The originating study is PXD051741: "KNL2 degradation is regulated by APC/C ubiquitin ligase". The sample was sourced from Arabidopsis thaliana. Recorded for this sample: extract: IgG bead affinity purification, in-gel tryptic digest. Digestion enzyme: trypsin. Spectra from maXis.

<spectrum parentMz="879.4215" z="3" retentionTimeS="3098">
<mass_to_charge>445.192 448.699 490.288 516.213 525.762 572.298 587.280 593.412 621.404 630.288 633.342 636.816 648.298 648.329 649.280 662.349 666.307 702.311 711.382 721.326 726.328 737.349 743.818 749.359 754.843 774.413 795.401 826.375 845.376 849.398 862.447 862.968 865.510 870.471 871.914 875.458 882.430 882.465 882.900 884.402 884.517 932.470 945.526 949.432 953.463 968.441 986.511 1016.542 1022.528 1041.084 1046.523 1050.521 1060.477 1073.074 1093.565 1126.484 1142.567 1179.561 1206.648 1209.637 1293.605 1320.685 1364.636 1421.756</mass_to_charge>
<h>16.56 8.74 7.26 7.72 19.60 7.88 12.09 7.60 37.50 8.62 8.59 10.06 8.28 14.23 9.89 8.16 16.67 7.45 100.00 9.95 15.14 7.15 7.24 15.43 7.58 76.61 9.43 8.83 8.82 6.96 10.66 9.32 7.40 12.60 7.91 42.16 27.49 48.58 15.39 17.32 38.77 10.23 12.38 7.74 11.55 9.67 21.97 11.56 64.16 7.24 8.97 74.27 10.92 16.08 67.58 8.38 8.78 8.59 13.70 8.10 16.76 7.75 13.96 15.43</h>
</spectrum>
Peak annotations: {"y6": 648.329, "y7": 795.401, "y8": 882.430, "y9": 953.463, "y10": 1050.521, "y10^2": 525.762, "y11": 1179.561, "y12": 1293.605, "y13": 1364.636, "b4": 445.192, "b8": 845.376, "b10": 1060.477, "b7-H2O": 726.328}
Best hit: [Acetyl]-LSSDPTTTSQLVANEPASFTGSEVR (prob. 35%)
Observed mass: 2635.243 Da